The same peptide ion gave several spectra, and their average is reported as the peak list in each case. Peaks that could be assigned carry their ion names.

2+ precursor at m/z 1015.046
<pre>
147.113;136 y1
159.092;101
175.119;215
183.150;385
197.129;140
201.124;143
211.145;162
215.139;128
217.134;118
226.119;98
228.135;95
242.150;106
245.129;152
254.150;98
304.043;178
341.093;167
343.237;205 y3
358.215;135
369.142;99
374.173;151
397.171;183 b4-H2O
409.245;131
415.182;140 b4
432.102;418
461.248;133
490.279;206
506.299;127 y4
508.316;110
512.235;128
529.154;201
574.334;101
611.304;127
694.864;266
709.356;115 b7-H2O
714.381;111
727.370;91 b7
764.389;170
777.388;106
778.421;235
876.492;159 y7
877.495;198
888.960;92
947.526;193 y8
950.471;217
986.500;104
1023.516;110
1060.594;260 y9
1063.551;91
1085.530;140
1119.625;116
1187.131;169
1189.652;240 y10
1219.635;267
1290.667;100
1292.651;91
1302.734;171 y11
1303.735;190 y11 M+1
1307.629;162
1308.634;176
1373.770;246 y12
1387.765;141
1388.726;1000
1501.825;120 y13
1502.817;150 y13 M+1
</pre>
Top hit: EGIDLQALELALQEYPVK (0.99)
Modifications: none; Calculated mass: 2028.0779 Da; Explained intensity: 25%; Backbone bonds with an ion: 11 of 17; Protein: Uncharacterized HTH-type transcriptional regulator YdcR (ydcR, P77730); Organism: Escherichia coli; Residues the ladder does not order: E1-D4, L12-E14, P16-V17

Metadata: The sample derives from Escherichia coli. Fragmentation used: HCD.